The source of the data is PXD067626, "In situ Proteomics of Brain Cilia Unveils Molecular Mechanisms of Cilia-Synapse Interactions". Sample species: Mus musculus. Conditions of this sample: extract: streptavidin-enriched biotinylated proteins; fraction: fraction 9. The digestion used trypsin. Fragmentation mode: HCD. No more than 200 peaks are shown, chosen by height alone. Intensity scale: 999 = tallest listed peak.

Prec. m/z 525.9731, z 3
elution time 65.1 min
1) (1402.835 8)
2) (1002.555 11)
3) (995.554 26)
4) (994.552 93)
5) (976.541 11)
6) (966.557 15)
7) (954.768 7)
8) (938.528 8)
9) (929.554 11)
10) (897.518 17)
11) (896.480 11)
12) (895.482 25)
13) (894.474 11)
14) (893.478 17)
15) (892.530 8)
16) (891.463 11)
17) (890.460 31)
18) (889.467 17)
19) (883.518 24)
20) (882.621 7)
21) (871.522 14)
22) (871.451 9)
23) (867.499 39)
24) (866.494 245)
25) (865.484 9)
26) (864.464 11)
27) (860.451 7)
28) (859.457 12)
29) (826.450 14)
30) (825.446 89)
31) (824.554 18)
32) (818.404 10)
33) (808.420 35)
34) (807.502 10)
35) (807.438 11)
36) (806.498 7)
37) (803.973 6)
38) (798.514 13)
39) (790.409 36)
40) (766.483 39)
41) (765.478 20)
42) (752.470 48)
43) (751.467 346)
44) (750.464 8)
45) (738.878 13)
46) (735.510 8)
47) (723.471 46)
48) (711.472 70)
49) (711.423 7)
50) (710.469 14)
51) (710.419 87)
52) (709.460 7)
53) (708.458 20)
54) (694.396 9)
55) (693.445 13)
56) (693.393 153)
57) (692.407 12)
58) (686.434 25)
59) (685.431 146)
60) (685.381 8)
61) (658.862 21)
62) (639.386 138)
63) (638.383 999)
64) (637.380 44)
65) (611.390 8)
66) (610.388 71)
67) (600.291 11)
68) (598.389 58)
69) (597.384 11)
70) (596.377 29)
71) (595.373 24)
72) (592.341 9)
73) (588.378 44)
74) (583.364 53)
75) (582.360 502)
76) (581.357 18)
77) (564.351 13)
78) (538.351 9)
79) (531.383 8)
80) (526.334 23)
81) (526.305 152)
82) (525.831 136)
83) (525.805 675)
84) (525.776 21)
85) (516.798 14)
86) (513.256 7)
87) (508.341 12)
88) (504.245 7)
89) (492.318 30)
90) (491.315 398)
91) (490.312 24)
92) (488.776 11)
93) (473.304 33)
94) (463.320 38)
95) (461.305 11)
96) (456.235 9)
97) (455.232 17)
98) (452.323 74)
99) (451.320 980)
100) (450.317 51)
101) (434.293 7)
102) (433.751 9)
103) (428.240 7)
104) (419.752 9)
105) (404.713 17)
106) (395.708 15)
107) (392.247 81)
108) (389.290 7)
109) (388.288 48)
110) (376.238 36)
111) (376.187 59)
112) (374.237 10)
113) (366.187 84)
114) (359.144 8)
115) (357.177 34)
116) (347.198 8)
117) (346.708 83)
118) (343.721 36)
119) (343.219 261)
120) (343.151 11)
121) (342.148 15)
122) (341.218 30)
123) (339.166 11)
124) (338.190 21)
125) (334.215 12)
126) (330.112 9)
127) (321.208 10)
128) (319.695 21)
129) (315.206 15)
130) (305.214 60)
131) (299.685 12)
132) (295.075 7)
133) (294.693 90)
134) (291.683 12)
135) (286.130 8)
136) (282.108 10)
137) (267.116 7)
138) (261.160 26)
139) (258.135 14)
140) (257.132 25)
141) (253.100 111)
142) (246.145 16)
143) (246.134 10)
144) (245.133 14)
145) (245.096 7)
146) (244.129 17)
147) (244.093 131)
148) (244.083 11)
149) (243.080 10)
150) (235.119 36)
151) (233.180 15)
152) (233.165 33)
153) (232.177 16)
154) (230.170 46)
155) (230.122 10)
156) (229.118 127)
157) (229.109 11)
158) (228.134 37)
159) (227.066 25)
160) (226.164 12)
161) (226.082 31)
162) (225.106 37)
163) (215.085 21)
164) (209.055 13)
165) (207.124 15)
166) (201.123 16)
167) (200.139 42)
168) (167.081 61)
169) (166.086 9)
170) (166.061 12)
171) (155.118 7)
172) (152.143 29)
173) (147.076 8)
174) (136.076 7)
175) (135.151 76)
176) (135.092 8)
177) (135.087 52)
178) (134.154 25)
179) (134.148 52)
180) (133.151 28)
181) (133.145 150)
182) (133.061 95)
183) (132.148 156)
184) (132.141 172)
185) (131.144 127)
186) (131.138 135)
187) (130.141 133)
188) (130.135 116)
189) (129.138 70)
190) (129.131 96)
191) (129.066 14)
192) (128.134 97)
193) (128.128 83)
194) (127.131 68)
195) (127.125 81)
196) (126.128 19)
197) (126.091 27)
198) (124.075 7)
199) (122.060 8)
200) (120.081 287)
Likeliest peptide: (tmtpro)-SVFLDQMK(tmtpro), near certain, 99%
PTMs: a TMTpro tag on the N-terminus and a TMTpro tag on K8
Molecular formula: C59[13C]14H120N12[15N]4O19S
Mass error: -0.8 ppm
Matched intensity: 64%
Bonds covered: 7 of 7
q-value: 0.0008
From protein: eIF5-mimic protein 1 (Bzw2, Q91VK1)
Species: Mus musculus
Residues the ladder does not order: none
Peaks accounted for:
imm(F) 120.081
reporter ion 126.128
reporter ion 127.125
reporter ion 127.131
reporter ion 128.128
reporter ion 128.134
reporter ion 129.131
reporter ion 129.138
reporter ion 130.135
reporter ion 130.141
reporter ion 131.138
reporter ion 131.144
reporter ion 132.141
reporter ion 132.148
reporter ion 133.145
reporter ion 133.151
reporter ion 134.148
reporter ion 134.154
reporter ion 135.151
int LD-CO 201.123
y1++ 226.164
int LD 229.118
int LD M+1 230.122
int FL-CO 233.165
int DQ 244.093
int DQ M+1 245.096
int FL 261.160
y2++ 291.683
intact tag 305.214
y3-NH3++ 347.198
int LDQ 357.177
int FLD 376.187
b1+ 392.247
y4-NH3++ 404.713
y1-NH3+ 434.293
y1+ 451.320
y1+ M+1 452.323
a2+ 463.320
b2-H2O+ 473.304
b2+ 491.315
b2+ M+1 492.318
int FLDQ 504.245
y2-H2O+ 564.351
y2+ 582.360
y2+ M+1 583.364
a3+ 610.388
a3+ M+1 611.390
b3+ 638.383
b3+ M+1 639.386
y3-H2O+ 692.407
y3-NH3+ 693.393
y3-NH3+ M+1 694.396
y3+ 710.419
y3+ M+1 711.423
a4+ 723.471
b4+ 751.467
b4+ M+1 752.470
y4-H2O+ 807.438
y4-NH3+ 808.420
y4+ 825.446
y4+ M+1 826.450
b5+ 866.494
b5+ M+1 867.499
y5+ 938.528
a6+ 966.557
b6-H2O+ 976.541
b6+ 994.552
b6+ M+1 995.554